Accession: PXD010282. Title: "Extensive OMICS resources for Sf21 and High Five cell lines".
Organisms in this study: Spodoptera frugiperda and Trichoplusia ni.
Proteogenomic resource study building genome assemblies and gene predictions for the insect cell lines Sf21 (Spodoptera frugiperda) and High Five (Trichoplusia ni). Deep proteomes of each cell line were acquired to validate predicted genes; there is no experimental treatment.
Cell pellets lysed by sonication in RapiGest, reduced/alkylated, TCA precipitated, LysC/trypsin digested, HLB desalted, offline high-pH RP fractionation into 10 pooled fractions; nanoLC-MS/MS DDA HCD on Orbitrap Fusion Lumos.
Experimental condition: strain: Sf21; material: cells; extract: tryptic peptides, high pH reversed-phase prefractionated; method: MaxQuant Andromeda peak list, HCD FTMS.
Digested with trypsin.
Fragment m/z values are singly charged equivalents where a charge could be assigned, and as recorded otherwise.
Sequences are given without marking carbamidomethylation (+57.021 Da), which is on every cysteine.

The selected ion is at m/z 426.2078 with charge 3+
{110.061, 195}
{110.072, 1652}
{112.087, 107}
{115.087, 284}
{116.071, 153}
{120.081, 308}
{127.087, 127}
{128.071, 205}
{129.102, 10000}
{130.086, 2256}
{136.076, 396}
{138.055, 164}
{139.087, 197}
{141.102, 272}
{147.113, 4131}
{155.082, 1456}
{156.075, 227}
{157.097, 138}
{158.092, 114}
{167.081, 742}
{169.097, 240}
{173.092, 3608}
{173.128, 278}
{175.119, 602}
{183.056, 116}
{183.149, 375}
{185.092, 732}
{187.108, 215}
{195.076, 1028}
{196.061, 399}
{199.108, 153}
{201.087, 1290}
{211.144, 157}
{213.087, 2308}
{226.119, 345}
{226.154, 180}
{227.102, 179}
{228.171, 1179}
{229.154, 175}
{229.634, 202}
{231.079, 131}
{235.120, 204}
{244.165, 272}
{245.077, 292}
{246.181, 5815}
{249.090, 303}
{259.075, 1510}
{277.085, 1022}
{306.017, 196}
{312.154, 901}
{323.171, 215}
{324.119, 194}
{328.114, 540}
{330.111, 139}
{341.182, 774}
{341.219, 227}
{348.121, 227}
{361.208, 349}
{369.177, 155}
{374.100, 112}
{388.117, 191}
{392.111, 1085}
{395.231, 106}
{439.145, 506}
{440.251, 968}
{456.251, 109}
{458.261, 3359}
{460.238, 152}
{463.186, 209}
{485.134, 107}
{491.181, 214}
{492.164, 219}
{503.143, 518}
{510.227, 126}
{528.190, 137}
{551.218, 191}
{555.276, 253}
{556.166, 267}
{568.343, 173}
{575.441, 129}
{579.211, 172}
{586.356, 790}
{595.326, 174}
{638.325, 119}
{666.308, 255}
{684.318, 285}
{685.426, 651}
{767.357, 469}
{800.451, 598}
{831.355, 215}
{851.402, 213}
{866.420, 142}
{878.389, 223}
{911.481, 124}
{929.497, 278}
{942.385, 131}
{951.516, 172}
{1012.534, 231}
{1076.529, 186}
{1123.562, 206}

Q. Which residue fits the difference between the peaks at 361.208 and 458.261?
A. The match is proline (P): gap 97.053, residue mass 97.053.

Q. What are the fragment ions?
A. 147.113 y1 +K, 246.181 y2 +V, 361.208 y3 +D, 458.261 y4 +P, 229.634 y4^2+, 586.356 y5 +K, 685.426 y6 +V, 800.451 y7 +D, 929.497 y8 +E, 1076.529 y9 +M[Oxidation], 201.087 b2 +AE, 348.121 b3 +M[Oxidation], 129.102 y1-H2O, 130.086 y1-NH3, 228.171 y2-H2O, 229.154 y2-NH3, 440.251 y4-H2O, 568.343 y5-H2O, 911.481 y8-H2O, 1012.534 y9-CH4SO, 330.111 b3-H2O, 528.190 b5-CH4SO, 173.092 a2, 312.154 int. PDV, 341.182 int. KPD, 374.100 int. M[Oxidation]ED-H2O, 392.111 int. M[Oxidation]ED, 491.181 int. M[Oxidation]EDV

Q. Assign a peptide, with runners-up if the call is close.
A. AEM[Oxidation]EDVKPDVK, near certain

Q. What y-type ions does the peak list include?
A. y1, y2, y3, y4, y5, y6, y7, y8 and y9.

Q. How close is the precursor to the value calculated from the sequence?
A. Calculation gives m/z 426.2078, hence an error of -0.1 ppm.